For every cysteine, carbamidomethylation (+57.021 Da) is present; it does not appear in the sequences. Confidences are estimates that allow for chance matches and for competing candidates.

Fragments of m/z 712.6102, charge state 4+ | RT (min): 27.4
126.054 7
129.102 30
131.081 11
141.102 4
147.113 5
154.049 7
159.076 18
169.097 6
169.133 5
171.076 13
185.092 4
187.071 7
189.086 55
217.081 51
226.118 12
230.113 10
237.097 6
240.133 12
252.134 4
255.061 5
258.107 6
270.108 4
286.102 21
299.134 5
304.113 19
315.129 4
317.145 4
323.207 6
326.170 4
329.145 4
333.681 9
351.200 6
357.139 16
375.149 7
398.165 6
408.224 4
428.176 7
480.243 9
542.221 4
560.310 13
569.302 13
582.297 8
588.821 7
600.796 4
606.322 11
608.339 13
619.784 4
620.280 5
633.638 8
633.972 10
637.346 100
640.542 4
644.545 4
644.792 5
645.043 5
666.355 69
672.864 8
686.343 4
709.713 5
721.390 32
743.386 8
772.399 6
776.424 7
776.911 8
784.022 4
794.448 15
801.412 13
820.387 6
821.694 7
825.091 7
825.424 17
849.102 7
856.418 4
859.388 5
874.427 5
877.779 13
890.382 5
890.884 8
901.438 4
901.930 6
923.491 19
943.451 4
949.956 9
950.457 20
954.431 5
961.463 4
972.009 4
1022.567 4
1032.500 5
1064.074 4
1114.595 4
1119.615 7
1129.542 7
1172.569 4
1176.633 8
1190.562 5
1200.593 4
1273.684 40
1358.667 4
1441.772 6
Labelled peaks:
131.08  internal-SA-CO
159.08  internal-SA
169.10  y(2)-H2O
189.09  a(2)
217.08  b(2)
226.12  internal-QP
230.11  internal-SAA
252.13  internal-PGP
286.10  b(3)-H2O
304.11  b(3)
317.15  internal-SAAS
323.21  internal-KPP
326.17  internal-PVE
333.68  y(6)^2
351.20  internal-PGPV
357.14  b(4)-H2O
375.15  b(4)
428.18  b(5)-H2O
480.24  internal-PGPVE
560.31  y(10)^2
569.30  y(5)
588.82  y(11)^2
608.34  internal-PGPVEK
637.35  y(12)^2
666.36  y(6)
672.86  y(13)^2
709.71  y(20)^3
721.39  y(14)^2
743.39  y(21)^3
772.40  y(22)^3
776.91  y(15)-NH3^2
794.45  y(7)
801.41  y(23)^3
825.09  y(24)^3
825.42  y(24)^3 13C
877.78  y(26)^3
923.49  y(8)
1022.57  y(9)
1119.62  y(10)
1176.63  y(11)
1273.68  y(12)
1441.77  y(14)
First choice: SESAASSTGKEDKQPAPGPVEKPPREPA, almost certain
Mods: none
Elemental formula: C120H195N35O45
Matched intensity: 66%
From protein: Telomeric repeat-binding factor 2 (TERF2, Q15554)
Protein's organism: Homo sapiens
Precursor neutral mass: 2846.412 Da
Order taken from the database: S1-E2, G9-Q14, P24-A28

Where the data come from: The sample analysed here came from Homo sapiens. Sample details: clinical group: histologically normal; time: fetal; material: liver; extract: basic reversed-phase peptide fractionation; method: basic reversed-phase fractionation, LTQ Orbitrap Elite; fraction: 01. Which fragmentation method? HCD.